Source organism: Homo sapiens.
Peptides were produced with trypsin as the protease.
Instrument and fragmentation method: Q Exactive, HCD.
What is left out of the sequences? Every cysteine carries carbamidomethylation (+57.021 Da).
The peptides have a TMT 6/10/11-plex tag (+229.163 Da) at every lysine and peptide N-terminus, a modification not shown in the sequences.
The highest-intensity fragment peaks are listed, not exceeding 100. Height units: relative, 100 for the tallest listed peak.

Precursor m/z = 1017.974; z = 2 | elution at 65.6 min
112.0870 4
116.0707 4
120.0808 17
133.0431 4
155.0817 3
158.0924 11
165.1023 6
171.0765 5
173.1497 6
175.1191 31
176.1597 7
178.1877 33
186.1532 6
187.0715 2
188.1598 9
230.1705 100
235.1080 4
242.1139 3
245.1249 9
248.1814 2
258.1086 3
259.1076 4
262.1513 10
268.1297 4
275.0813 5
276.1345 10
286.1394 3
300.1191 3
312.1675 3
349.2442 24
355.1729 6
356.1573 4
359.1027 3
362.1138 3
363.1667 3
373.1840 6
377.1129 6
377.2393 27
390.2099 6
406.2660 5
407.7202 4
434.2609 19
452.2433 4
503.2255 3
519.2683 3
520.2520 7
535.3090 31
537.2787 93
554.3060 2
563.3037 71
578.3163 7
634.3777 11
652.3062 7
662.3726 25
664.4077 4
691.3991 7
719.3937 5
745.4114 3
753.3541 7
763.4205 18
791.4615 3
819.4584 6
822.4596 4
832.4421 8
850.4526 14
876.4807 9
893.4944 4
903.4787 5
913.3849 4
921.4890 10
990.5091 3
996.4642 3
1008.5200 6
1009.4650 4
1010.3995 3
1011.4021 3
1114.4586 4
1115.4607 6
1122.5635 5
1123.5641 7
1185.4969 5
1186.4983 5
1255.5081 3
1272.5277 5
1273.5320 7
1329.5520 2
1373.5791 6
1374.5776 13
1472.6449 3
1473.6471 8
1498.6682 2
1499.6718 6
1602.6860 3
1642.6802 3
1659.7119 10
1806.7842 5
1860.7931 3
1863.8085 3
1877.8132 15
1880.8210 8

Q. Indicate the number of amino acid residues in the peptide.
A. Residues: 16.

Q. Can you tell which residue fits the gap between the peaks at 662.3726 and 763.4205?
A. The gap amounts to 101.0479; the matching residue is threonine (T) at residue mass 101.0477.

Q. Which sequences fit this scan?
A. FGEVTSASNCTDFQSR [0.99]

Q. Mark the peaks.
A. 175.1191: y(1), 262.1513: y(2), 390.2099: y(3), 537.2787: y(4), 652.3062: y(5), 753.3541: y(6), 913.3849: y(7), 1114.4586: y(9), 1185.4969: y(10), 1272.5277: y(11), 1373.5791: y(12), 1472.6449: y(13), 377.2393: b(1), 434.2609: b(2), 563.3037: b(3), 662.3726: b(4), 763.4205: b(5), 850.4526: b(6), 921.4890: b(7), 1008.5200: b(8), 1122.5635: b(9), 1498.6682: b(12), 158.0924: y(1)-17, 245.1249: y(2)-17, 373.1840: y(3)-17, 519.2683: y(4)-18, 520.2520: y(4)-17, 1010.3995: y(8)-17, 1255.5081: y(11)-17, 745.4114: b(5)-18, 832.4421: b(6)-18, 903.4787: b(7)-18, 990.5091: b(8)-18, 349.2442: a(1), 406.2660: a(2), 535.3090: a(3), 634.3777: a(4), 822.4596: a(6), 893.4944: a(7), 1009.4650: parent-17^2, 187.0715: int GE, 268.1297: int GEV-18, 275.0813: int NC, 276.1345: int FQ, 286.1394: int GEV, 359.1027: int CTD-18, 362.1138: int SNC, 363.1667: int FQS, 377.1129: int CTD, 112.0870: immonium R-17, 120.0808: immonium F, 133.0431: immonium C(cam), 230.1705: intact tag, 1011.4021: y(8)-17 iso1, 1186.4983: y(10) iso1, 1273.5320: y(11) iso1

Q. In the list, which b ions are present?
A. b1, b2, b3, b4, b5, b6, b7, b8, b9 and b12.